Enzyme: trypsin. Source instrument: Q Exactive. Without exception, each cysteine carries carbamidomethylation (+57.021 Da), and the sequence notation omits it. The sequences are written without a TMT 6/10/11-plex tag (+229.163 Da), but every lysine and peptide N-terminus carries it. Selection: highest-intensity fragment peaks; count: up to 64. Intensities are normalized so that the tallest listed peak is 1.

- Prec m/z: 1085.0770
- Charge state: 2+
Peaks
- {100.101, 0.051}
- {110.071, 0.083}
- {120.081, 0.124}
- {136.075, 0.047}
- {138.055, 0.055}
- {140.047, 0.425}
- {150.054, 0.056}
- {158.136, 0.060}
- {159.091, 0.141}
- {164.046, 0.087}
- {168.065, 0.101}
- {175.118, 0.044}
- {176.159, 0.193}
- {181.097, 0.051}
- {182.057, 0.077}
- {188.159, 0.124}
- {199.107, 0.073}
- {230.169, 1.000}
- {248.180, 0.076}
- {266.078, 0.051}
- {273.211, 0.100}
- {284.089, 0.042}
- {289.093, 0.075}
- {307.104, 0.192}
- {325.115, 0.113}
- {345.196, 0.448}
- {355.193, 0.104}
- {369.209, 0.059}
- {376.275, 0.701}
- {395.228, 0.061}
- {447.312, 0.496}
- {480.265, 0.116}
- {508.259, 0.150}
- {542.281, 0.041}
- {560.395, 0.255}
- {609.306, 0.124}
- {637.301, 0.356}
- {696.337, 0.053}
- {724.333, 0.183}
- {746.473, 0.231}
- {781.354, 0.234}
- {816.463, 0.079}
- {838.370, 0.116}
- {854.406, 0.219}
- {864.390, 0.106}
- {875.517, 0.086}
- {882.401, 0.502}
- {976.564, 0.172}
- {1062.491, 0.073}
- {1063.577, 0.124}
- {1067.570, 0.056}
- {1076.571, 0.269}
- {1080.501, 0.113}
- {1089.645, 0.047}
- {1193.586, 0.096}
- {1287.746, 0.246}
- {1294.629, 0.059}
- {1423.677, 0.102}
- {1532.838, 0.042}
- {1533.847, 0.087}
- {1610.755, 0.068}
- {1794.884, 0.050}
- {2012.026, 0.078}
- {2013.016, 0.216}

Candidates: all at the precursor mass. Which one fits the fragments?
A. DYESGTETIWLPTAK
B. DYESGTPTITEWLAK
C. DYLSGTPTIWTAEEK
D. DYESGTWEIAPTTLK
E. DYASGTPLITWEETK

Candidate B.

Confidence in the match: 0.99
Assigned peaks:
m/z 230.169: cleaved tag
m/z 376.275: y1
m/z 882.401: b6
m/z 447.312: y2
m/z 345.196: b1
m/z 637.301: b3
m/z 560.395: y3
m/z 1287.746: y9
m/z 781.354: b5
m/z 746.473: y4
m/z 854.406: a6
m/z 724.333: b4
m/z 976.564: y6
m/z 508.259: b2
m/z 159.091: imm W
m/z 609.306: a3
m/z 480.265: a2
m/z 1080.501: b8
m/z 864.390: b6-H2O
m/z 1423.677: b11
m/z 1193.586: b9
m/z 875.517: y5
m/z 1062.491: b8-H2O
m/z 199.107: internal TP
m/z 1294.629: b10
m/z 696.337: a4
m/z 181.097: internal TP-H2O
m/z 1089.645: y7
m/z 136.075: imm Y
m/z 1532.838: y12
m/z 542.281: internal PTITE